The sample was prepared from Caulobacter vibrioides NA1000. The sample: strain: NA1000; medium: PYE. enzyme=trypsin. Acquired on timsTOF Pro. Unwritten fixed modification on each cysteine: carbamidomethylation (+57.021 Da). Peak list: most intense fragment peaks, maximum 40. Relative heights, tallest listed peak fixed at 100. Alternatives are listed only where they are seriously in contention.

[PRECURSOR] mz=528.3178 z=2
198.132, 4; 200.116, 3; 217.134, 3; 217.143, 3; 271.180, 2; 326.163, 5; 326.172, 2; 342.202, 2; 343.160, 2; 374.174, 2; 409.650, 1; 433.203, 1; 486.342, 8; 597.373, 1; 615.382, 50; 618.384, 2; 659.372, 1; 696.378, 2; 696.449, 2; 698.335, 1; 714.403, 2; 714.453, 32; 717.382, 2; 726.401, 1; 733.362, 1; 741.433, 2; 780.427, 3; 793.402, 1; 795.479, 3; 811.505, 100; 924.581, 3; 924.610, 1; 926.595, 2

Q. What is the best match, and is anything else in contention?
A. {"MLPVELVVR": "confident"}

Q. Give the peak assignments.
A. 811.505 y7 | 615.382 y5 | 714.453 y6 | 486.342 y4 | 217.134 a2 | 924.581 y8 | 326.172 internal PVE | 342.202 internal VEL | 696.449 y6-H2O | 597.373 y5-H2O

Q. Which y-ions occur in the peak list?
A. y4, y5, y6, y7 and y8.

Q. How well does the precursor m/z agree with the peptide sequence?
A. Error +0.2 ppm vs. calculated m/z 528.3177.

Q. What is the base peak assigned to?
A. mz=811.505; ion=y7; description=the last 7 residues (PVELVVR), charge 1+